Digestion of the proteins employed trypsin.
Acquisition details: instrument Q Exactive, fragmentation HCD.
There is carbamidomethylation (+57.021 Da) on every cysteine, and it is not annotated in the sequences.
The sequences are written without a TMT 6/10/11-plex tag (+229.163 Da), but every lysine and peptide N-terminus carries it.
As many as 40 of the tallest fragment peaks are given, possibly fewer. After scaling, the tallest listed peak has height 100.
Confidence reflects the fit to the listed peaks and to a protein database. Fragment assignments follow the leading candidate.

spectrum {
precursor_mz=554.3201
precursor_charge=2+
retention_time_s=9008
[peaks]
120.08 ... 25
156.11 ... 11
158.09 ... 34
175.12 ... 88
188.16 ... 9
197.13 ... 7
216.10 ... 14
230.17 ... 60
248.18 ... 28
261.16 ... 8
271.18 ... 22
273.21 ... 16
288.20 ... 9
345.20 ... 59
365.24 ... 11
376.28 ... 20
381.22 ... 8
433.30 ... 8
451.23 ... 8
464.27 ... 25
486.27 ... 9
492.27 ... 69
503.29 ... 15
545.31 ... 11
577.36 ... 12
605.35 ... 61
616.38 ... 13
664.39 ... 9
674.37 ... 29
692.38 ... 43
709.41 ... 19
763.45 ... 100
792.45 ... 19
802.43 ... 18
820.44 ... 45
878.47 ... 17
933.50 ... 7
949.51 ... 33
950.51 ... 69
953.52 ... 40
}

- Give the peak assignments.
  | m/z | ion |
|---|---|
| 120.08 | immonium F |
| 158.09 | y1-NH3 |
| 175.12 | y1 |
| 216.10 | internal-SQ |
| 230.17 | cleaved tag |
| 261.16 | internal-FL |
| 271.18 | y2-NH3 |
| 288.20 | y2 |
| 345.20 | b1 |
| 464.27 | a2 |
| 486.27 | y4-NH3 |
| 492.27 | b2 |
| 503.29 | y4 |
| 545.31 | precursor-H2O^2+ |
| 577.36 | a3 |
| 605.35 | b3 |
| 616.38 | y5 |
| 664.39 | a4 |
| 674.37 | b4-H2O |
| 692.38 | b4 |
| 763.45 | y6 |
| 792.45 | a5 |
| 802.43 | b5-H2O |
| 820.44 | b5 |

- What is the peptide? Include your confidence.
    DFLSQLR 0.99

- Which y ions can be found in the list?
  y1, y2, y4, y5 and y6.

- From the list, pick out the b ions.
  b1, b2, b3, b4 and b5.